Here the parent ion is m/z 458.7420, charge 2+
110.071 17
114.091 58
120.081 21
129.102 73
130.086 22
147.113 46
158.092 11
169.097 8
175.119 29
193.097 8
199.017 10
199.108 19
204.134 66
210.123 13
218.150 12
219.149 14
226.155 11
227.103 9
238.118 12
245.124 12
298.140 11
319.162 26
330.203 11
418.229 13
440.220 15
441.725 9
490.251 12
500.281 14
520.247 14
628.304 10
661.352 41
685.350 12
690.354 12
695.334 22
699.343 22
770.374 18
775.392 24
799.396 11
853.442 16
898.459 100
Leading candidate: (+42.01)-VNDKVDGK (confidence 0.90)
Mods: acetylation on the N-terminus; Chemical formula: C38H65N11O15; Precursor mass error: +3.6 ppm; Intensity explained: 48%; Backbone bonds with an ion: 6 of 7; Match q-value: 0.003
Peak identities: 129.102 is y1-H2O, 204.134 is y2, 114.091 is a1, 147.113 is y1, 661.352 is y6, 319.162 is y3, 775.392 is y7, 130.086 is y1-NH3, 695.334 is b6-H2O, 770.374 is b7, 418.229 is y4, 238.118 is b2-H2O

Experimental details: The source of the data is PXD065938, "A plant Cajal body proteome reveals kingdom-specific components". The analysed material came from Nicotiana benthamiana. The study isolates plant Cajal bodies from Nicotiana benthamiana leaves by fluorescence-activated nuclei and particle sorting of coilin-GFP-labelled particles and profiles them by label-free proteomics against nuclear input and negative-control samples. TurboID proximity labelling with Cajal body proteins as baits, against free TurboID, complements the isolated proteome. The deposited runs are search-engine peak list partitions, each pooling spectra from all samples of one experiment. Recorded for this sample: material: leaf nuclear fractions and isolated Cajal bodies; extract: fluorescence-activated sorted nuclei and particles, crosslink reversed; method: label-free, Orbitrap Exploris 480, top20 HCD; pooled peak list. Proteolytic enzyme: trypsin. Multiply charged fragments may be listed at their singly charged m/z, since the data were charge-deconvoluted.